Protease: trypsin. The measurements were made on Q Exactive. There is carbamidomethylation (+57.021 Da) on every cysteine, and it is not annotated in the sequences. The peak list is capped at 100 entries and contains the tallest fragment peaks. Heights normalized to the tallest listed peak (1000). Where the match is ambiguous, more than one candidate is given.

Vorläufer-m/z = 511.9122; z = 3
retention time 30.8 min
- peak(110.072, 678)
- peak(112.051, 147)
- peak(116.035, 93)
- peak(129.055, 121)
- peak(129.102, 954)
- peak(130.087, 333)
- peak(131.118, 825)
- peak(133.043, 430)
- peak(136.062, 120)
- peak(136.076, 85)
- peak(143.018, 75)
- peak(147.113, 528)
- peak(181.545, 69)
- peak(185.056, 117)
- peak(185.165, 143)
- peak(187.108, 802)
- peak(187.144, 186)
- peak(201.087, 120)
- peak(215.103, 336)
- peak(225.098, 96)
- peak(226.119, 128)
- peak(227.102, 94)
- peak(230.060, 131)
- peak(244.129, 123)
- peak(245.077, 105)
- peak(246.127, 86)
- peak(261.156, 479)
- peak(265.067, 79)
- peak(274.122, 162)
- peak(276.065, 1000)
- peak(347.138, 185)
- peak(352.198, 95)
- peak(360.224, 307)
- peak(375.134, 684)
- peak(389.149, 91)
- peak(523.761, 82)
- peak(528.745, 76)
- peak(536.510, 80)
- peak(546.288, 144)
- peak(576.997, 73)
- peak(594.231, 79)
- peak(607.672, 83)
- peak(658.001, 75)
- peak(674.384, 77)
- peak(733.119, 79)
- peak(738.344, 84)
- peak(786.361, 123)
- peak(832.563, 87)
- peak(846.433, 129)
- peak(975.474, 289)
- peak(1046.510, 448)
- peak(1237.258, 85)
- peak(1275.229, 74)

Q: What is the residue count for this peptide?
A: Length: 14 residues.

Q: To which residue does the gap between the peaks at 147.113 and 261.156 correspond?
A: The match is asparagine (N): gap 114.043, residue mass 114.043.

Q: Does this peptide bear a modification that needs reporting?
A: No modifications to list.

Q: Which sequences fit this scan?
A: ICDVAEGDKADVNK (0.99)

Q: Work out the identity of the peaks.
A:
  129.102 y1-H2O
  130.087 y1-NH3
  133.043 imm(C(cam))
  147.113 y1
  244.129 y2-NH3
  246.127 a2
  261.156 y2
  274.122 b2
  360.224 y3
  375.134 internal-CDV
  389.149 b3
  523.761 y10++
  546.288 y5
  674.384 y6
  846.433 y8
  975.474 y9
  1046.510 y10